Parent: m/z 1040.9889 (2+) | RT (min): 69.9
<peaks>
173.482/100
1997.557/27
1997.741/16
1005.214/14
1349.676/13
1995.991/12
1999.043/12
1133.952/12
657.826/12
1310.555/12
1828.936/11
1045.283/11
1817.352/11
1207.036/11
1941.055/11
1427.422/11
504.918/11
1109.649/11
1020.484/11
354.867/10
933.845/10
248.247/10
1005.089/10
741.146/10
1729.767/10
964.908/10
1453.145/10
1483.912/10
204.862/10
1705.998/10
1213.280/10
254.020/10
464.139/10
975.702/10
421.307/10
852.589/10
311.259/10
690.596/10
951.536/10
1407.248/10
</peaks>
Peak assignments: 1020.48 -> y9
Best hit: AAAQVSM(+15.99)GTDISESDLDNIK - low, 60%

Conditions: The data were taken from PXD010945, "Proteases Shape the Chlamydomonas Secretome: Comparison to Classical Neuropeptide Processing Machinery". The sample comes from Chlamydomonas reinhardtii. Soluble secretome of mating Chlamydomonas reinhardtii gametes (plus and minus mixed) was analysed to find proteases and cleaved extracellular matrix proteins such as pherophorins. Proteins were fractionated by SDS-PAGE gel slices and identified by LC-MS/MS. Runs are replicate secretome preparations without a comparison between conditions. Conditions of this sample: material: soluble secretome of mating gametes; extract: SDS-PAGE gel slice, tryptic digest. Proteins were subjected to digestion with trypsin. Note that the data were acquired on Orbitrap Fusion with HCD fragmentation.